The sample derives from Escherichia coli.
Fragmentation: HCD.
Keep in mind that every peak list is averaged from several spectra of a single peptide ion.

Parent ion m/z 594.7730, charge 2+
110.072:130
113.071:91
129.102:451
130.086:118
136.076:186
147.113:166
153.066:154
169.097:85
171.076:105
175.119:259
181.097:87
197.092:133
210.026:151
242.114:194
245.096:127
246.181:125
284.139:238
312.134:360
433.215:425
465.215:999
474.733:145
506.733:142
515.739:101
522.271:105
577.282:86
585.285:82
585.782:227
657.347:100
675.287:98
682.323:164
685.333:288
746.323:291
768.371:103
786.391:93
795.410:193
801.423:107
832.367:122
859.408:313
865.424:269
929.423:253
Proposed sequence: ASTPM[Oxidation]YLM[Oxidation]SR
Est. probability: 0.99
Modified residues: oxidation on M5 and oxidation on M8; Calculated mass: 1187.5315 Da; Bond coverage: 6 of 9
Matched peaks: 136.076 [Y immonium], 175.119 [y1], 242.114 [b3-H2O], 433.215 [y7-CH4SO^2], 465.215 [y7^2], 506.733 [y8-H2O^2], 515.739 [y8^2], 522.271 [y4], 685.333 [y5], 768.371 [y6-CH4SO], 832.367 [y6], 865.424 [y7-CH4SO], 929.423 [y7]